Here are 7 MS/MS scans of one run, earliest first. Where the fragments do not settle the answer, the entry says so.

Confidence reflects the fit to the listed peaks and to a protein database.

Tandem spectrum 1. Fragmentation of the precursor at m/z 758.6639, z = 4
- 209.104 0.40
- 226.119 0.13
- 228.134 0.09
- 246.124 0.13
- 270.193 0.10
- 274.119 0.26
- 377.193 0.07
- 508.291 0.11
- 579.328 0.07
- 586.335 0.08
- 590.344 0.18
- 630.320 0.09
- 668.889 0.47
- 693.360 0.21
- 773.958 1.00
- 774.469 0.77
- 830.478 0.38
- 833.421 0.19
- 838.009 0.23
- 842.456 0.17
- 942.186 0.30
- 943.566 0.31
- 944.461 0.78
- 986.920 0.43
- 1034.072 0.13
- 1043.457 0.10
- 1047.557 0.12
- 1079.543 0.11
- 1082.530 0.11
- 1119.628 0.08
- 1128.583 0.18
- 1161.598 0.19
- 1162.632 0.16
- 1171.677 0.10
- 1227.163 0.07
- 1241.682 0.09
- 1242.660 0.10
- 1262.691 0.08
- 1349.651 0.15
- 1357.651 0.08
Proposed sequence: HASVLAESGINYDKPLPPIQVASLRAER
Conf.: good
Next best: nothing close
Mods: none; Elemental formula: C134H219N39O41; Matched intensity: 35%; Measured neutral mass: 3030.626 Da; Stretches of unproven order: H1-A2, S3-L5, S8-I10, Y12-D13, P15-L16, P17-R28
Fragment annotation:
- 209.104 0.40 = b2+
- 226.119 0.13 = ?
- 228.134 0.09 = ?
- 246.124 0.13 = ?
- 270.193 0.10 = ?
- 274.119 0.26 = ?
- 377.193 0.07 = b4-H2O+
- 508.291 0.11 = b5+
- 579.328 0.07 = b6+
- 586.335 0.08 = ?
- 590.344 0.18 = ?
- 630.320 0.09 = ?
- 668.889 0.47 = y12++
- 693.360 0.21 = ?
- 773.958 1.00 = y14++
- 774.469 0.77 = ?
- 830.478 0.38 = ?
- 833.421 0.19 = ?
- 838.009 0.23 = y15++
- 842.456 0.17 = ?
- 942.186 0.30 = ?
- 943.566 0.31 = ?
- 944.461 0.78 = ?
- 986.920 0.43 = ?
- 1034.072 0.13 = y18++
- 1043.457 0.10 = ?
- 1047.557 0.12 = ?
- 1079.543 0.11 = b11+
- 1082.530 0.11 = ?
- 1119.628 0.08 = ?
- 1128.583 0.18 = ?
- 1161.598 0.19 = ?
- 1162.632 0.16 = y21++
- 1171.677 0.10 = ?
- 1227.163 0.07 = y22++
- 1241.682 0.09 = ?
- 1242.660 0.10 = b24-NH3++
- 1262.691 0.08 = y23++
- 1349.651 0.15 = ?
- 1357.651 0.08 = b13+

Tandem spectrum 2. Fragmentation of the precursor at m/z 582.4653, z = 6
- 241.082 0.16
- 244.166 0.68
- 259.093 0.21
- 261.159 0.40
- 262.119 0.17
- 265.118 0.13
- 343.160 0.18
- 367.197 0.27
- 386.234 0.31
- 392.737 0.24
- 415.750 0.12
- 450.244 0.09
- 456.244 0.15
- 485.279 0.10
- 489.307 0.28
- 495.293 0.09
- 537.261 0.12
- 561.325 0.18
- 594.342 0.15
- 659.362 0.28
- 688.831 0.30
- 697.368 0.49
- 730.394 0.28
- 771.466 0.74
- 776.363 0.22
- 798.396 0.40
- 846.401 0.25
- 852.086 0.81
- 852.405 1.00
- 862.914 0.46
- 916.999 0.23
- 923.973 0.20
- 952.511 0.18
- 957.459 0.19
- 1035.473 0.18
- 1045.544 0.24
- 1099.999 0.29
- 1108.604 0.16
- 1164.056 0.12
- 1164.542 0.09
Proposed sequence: GFGFVTYATVEEVDAAMNARPHKVDGRVVEPK
Conf.: good
Next best: nothing close
Mods: none; Elemental formula: C155H241N43O47S; Matched intensity: 23%; Measured neutral mass: 3488.748 Da; Stretches of unproven order: G1-G3, F4-E12, D14-A15, M17-V24, G26-E30, P31-K32
Fragment annotation:
- 241.082 0.16 = ?
- 244.166 0.68 = y2+
- 259.093 0.21 = ?
- 261.159 0.40 = ?
- 262.119 0.17 = b3+
- 265.118 0.13 = ?
- 343.160 0.18 = ?
- 367.197 0.27 = ?
- 386.234 0.31 = ?
- 392.737 0.24 = y7++
- 415.750 0.12 = ?
- 450.244 0.09 = y8++
- 456.244 0.15 = ?
- 485.279 0.10 = ?
- 489.307 0.28 = ?
- 495.293 0.09 = ?
- 537.261 0.12 = ?
- 561.325 0.18 = ?
- 594.342 0.15 = ?
- 659.362 0.28 = ?
- 688.831 0.30 = ?
- 697.368 0.49 = y19+++
- 730.394 0.28 = y20+++
- 771.466 0.74 = ?
- 776.363 0.22 = ?
- 798.396 0.40 = ?
- 846.401 0.25 = ?
- 852.086 0.81 = ?
- 852.405 1.00 = ?
- 862.914 0.46 = ?
- 916.999 0.23 = y16++
- 923.973 0.20 = ?
- 952.511 0.18 = y17++
- 957.459 0.19 = ?
- 1035.473 0.18 = ?
- 1045.544 0.24 = y19++
- 1099.999 0.29 = ?
- 1108.604 0.16 = ?
- 1164.056 0.12 = ?
- 1164.542 0.09 = ?

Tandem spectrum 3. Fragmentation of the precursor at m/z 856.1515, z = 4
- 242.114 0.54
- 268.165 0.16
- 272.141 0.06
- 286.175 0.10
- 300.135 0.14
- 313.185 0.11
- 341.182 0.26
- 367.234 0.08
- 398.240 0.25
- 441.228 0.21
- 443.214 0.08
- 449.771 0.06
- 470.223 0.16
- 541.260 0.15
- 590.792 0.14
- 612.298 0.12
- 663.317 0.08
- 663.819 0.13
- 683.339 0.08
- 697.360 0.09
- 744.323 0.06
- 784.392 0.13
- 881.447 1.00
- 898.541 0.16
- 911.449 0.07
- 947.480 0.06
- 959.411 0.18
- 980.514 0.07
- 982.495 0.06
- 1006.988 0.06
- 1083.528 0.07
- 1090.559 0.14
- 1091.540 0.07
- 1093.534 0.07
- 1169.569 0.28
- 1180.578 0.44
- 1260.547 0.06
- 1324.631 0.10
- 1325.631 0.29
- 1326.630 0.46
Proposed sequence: (+42.01)-AAGVEAAAEVAATEPKMEEESGAPCVPSGNGAPGPK
Conf.: good
Next best: nothing close
Mods: acetylation on the N-terminus; Elemental formula: C143H229N39O54S2; Matched intensity: 60%; Measured neutral mass: 3420.577 Da; Stretches of unproven order: A1-G3, E9-V10, A11-A23, G29-A32, P33-K36
Fragment annotation:
- 242.114 0.54 = b3+
- 268.165 0.16 = ?
- 272.141 0.06 = ?
- 286.175 0.10 = ?
- 300.135 0.14 = int PCV
- 313.185 0.11 = a4+
- 341.182 0.26 = b4+
- 367.234 0.08 = ?
- 398.240 0.25 = y4+
- 441.228 0.21 = y10++
- 443.214 0.08 = ?
- 449.771 0.06 = ?
- 470.223 0.16 = b5+
- 541.260 0.15 = b6+
- 590.792 0.14 = y13++
- 612.298 0.12 = b7+
- 663.317 0.08 = ?
- 663.819 0.13 = ?
- 683.339 0.08 = b8+
- 697.360 0.09 = y8+
- 744.323 0.06 = int PKMEEE
- 784.392 0.13 = y9+
- 881.447 1.00 = y10+
- 898.541 0.16 = ?
- 911.449 0.07 = b10+
- 947.480 0.06 = ?
- 959.411 0.18 = ?
- 980.514 0.07 = y11+
- 982.495 0.06 = ?
- 1006.988 0.06 = ?
- 1083.528 0.07 = y12+
- 1090.559 0.14 = ?
- 1091.540 0.07 = ?
- 1093.534 0.07 = ?
- 1169.569 0.28 = ?
- 1180.578 0.44 = y13+
- 1260.547 0.06 = ?
- 1324.631 0.10 = ?
- 1325.631 0.29 = ?
- 1326.630 0.46 = ?

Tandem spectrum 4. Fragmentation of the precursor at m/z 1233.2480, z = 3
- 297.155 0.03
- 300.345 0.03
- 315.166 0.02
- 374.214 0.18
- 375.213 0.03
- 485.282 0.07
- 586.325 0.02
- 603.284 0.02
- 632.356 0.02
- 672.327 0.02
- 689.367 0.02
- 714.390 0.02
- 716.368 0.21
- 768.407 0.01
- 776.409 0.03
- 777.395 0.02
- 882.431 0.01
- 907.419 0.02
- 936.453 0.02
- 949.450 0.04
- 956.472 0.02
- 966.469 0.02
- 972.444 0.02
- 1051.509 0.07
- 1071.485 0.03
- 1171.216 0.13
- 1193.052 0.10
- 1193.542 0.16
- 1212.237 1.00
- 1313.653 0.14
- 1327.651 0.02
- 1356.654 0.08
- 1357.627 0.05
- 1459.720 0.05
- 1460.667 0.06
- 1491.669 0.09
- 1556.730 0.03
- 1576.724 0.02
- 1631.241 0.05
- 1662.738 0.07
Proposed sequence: ADLMDRLQAALDNEAGGRPAM(+15.99)EPGNGSLDLGGDAAGR
Conf.: tentative
Next best: nothing close
Measured neutral mass: 3696.722 Da
Fragment annotation:
- 297.155 0.03 = ?
- 300.345 0.03 = ?
- 315.166 0.02 = ?
- 374.214 0.18 = y4+
- 375.213 0.03 = ?
- 485.282 0.07 = ?
- 586.325 0.02 = ?
- 603.284 0.02 = y7+
- 632.356 0.02 = ?
- 672.327 0.02 = ?
- 689.367 0.02 = ?
- 714.390 0.02 = ?
- 716.368 0.21 = y8+
- 768.407 0.01 = ?
- 776.409 0.03 = ?
- 777.395 0.02 = ?
- 882.431 0.01 = ?
- 907.419 0.02 = ?
- 936.453 0.02 = ?
- 949.450 0.04 = b18++
- 956.472 0.02 = ?
- 966.469 0.02 = ?
- 972.444 0.02 = ?
- 1051.509 0.07 = ?
- 1071.485 0.03 = y23++
- 1171.216 0.13 = y35+++
- 1193.052 0.10 = y25++
- 1193.542 0.16 = ?
- 1212.237 1.00 = ?
- 1313.653 0.14 = b12+
- 1327.651 0.02 = ?
- 1356.654 0.08 = y15+
- 1357.627 0.05 = ?
- 1459.720 0.05 = ?
- 1460.667 0.06 = ?
- 1491.669 0.09 = b29++
- 1556.730 0.03 = b14+
- 1576.724 0.02 = b31++
- 1631.241 0.05 = ?
- 1662.738 0.07 = b33++

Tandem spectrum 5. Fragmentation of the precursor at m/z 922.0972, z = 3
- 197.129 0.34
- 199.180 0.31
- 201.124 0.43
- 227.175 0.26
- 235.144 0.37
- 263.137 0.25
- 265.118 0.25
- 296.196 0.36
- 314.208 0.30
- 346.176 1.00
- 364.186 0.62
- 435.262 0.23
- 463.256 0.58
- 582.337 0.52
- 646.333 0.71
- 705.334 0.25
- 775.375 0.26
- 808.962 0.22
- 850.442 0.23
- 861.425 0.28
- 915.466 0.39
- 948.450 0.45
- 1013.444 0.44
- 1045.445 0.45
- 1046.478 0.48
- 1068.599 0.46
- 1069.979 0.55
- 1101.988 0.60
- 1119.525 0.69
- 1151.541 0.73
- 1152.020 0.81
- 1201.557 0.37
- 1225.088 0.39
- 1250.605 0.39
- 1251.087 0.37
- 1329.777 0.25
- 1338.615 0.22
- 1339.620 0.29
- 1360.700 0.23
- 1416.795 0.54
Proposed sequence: VTYVVLDEADRMFDMGFEPQVM(+15.99)R
Conf.: good
Next best: nothing close
Mods: oxidation on M22; Elemental formula: C121H186N30O38S3; Matched intensity: 40%; Measured neutral mass: 2763.270 Da; Stretches of unproven order: V1-T2, D7-F17, P19-R23
Fragment annotation:
- 197.129 0.34 = ?
- 199.180 0.31 = ?
- 201.124 0.43 = b2+
- 227.175 0.26 = ?
- 235.144 0.37 = ?
- 263.137 0.25 = ?
- 265.118 0.25 = ?
- 296.196 0.36 = ?
- 314.208 0.30 = ?
- 346.176 1.00 = b3-H2O+
- 364.186 0.62 = b3+
- 435.262 0.23 = a4+
- 463.256 0.58 = b4+
- 582.337 0.52 = y5-CH4SO+
- 646.333 0.71 = y5+
- 705.334 0.25 = ?
- 775.375 0.26 = y6+
- 808.962 0.22 = ?
- 850.442 0.23 = ?
- 861.425 0.28 = ?
- 915.466 0.39 = y8-CH4SO+
- 948.450 0.45 = ?
- 1013.444 0.44 = y17-CH4SO++
- 1045.445 0.45 = y17++
- 1046.478 0.48 = ?
- 1068.599 0.46 = ?
- 1069.979 0.55 = y18-CH4SO++
- 1101.988 0.60 = y18++
- 1119.525 0.69 = ?
- 1151.541 0.73 = ?
- 1152.020 0.81 = ?
- 1201.557 0.37 = ?
- 1225.088 0.39 = ?
- 1250.605 0.39 = ?
- 1251.087 0.37 = ?
- 1329.777 0.25 = ?
- 1338.615 0.22 = ?
- 1339.620 0.29 = ?
- 1360.700 0.23 = ?
- 1416.795 0.54 = ?

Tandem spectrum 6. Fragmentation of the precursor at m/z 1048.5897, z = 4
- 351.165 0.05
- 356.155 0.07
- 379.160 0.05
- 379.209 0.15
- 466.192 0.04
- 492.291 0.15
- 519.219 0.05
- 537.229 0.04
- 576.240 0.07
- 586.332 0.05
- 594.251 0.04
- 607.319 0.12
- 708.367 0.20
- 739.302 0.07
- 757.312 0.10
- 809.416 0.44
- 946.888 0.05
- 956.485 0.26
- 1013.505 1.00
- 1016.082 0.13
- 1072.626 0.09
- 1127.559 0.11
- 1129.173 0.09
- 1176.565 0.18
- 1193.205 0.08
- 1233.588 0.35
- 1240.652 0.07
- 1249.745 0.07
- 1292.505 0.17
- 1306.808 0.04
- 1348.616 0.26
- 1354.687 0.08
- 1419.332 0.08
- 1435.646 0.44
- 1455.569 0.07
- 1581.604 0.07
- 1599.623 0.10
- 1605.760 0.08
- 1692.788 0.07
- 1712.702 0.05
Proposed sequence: GKEIDIDDVAAINPELLQLLPLRPKDSLPLQENVTVPK
Conf.: tentative
Next best: nothing close
Measured neutral mass: 4190.330 Da
Fragment annotation:
- 351.165 0.05 = ?
- 356.155 0.07 = ?
- 379.160 0.05 = ?
- 379.209 0.15 = ?
- 466.192 0.04 = ?
- 492.291 0.15 = ?
- 519.219 0.05 = ?
- 537.229 0.04 = ?
- 576.240 0.07 = ?
- 586.332 0.05 = ?
- 594.251 0.04 = ?
- 607.319 0.12 = ?
- 708.367 0.20 = ?
- 739.302 0.07 = ?
- 757.312 0.10 = ?
- 809.416 0.44 = ?
- 946.888 0.05 = ?
- 956.485 0.26 = ?
- 1013.505 1.00 = ?
- 1016.082 0.13 = y18++
- 1072.626 0.09 = y19++
- 1127.559 0.11 = b11+
- 1129.173 0.09 = y20++
- 1176.565 0.18 = ?
- 1193.205 0.08 = y21++
- 1233.588 0.35 = ?
- 1240.652 0.07 = b12+
- 1249.745 0.07 = y22++
- 1292.505 0.17 = ?
- 1306.808 0.04 = ?
- 1348.616 0.26 = ?
- 1354.687 0.08 = b13+
- 1419.332 0.08 = y25++
- 1435.646 0.44 = ?
- 1455.569 0.07 = ?
- 1581.604 0.07 = ?
- 1599.623 0.10 = ?
- 1605.760 0.08 = ?
- 1692.788 0.07 = ?
- 1712.702 0.05 = ?

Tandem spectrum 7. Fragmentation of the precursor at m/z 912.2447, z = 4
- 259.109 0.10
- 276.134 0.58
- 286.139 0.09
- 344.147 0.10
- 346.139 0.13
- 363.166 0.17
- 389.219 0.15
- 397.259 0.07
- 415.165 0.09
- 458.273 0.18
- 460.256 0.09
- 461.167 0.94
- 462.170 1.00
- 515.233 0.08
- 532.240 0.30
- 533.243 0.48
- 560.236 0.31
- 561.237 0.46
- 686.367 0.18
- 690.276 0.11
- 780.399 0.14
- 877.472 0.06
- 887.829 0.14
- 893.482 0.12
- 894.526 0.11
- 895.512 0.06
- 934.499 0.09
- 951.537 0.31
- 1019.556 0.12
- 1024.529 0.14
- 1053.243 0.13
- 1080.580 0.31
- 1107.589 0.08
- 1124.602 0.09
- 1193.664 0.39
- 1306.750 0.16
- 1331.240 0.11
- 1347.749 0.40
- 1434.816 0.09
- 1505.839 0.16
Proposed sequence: FQLAVEALEQEKQGLQSQIAQILEGGQQLAHLK
Conf.: good
Next best: nothing close
Mods: none; Elemental formula: C161H265N45O51; Matched intensity: 27%; Measured neutral mass: 3644.950 Da; Stretches of unproven order: F1-Q2, V5-I19, G25-A30, H31-K33
Fragment annotation:
- 259.109 0.10 = b2-NH3+
- 276.134 0.58 = b2+
- 286.139 0.09 = ?
- 344.147 0.10 = ?
- 346.139 0.13 = ?
- 363.166 0.17 = ?
- 389.219 0.15 = b3+
- 397.259 0.07 = y3+
- 415.165 0.09 = ?
- 458.273 0.18 = ?
- 460.256 0.09 = b4+
- 461.167 0.94 = ?
- 462.170 1.00 = ?
- 515.233 0.08 = ?
- 532.240 0.30 = ?
- 533.243 0.48 = ?
- 560.236 0.31 = ?
- 561.237 0.46 = ?
- 686.367 0.18 = ?
- 690.276 0.11 = ?
- 780.399 0.14 = ?
- 877.472 0.06 = ?
- 887.829 0.14 = ?
- 893.482 0.12 = ?
- 894.526 0.11 = ?
- 895.512 0.06 = ?
- 934.499 0.09 = ?
- 951.537 0.31 = y9+
- 1019.556 0.12 = ?
- 1024.529 0.14 = ?
- 1053.243 0.13 = ?
- 1080.580 0.31 = y10+
- 1107.589 0.08 = ?
- 1124.602 0.09 = ?
- 1193.664 0.39 = y11+
- 1306.750 0.16 = y12+
- 1331.240 0.11 = ?
- 1347.749 0.40 = ?
- 1434.816 0.09 = y13+
- 1505.839 0.16 = y14+
Probable second peptide in the scan: TFNLPLLMLGGGGYTIR, 2+, precursor 912.00. Ions: b3+ 363.166, y8+ 780.399, y9+ 893.482, y10+ 1024.529, y13+ 1347.749

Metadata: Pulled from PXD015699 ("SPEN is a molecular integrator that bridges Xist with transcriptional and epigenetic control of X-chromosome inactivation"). The analysed material came from Mus musculus. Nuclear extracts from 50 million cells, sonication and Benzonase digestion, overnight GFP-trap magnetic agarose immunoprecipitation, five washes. Conditions of this sample: material: nuclear extract; extract: GFP-trap immunoprecipitate. Digestion of the proteins employed trypsin. Fragmentation: HCD; instrument: Q Exactive HF-X.